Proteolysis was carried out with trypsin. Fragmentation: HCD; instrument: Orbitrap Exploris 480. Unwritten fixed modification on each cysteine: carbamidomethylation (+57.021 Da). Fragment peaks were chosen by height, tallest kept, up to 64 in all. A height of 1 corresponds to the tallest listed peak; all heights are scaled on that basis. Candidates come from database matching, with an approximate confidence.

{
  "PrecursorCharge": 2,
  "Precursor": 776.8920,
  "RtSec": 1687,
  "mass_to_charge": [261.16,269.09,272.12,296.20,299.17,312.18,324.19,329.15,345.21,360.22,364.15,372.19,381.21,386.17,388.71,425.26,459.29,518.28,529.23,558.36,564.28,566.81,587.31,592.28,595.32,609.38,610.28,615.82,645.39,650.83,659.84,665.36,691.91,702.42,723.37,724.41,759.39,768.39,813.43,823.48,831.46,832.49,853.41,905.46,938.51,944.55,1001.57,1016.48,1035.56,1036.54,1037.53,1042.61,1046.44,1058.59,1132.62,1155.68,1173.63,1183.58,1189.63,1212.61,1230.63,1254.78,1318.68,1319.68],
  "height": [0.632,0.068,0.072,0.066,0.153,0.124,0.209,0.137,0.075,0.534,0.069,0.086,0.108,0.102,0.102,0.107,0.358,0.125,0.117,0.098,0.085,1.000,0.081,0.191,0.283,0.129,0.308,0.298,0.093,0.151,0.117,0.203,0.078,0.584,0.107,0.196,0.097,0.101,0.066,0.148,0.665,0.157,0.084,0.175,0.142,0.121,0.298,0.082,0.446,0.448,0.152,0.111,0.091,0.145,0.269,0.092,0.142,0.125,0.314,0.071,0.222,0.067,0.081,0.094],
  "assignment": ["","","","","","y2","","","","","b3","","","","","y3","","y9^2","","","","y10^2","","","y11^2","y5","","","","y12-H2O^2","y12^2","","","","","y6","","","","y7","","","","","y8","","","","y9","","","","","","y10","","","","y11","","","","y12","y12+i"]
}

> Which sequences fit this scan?
  SFEGPPDVDALLHR: very strong

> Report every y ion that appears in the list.
y2, y3, y5, y6, y7, y8, y9, y10, y11 and y12.

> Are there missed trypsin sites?
No, none.

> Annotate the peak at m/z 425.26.
Ion y3 is the peak at m/z 425.26: the last 3 residues (LHR), charge 1+.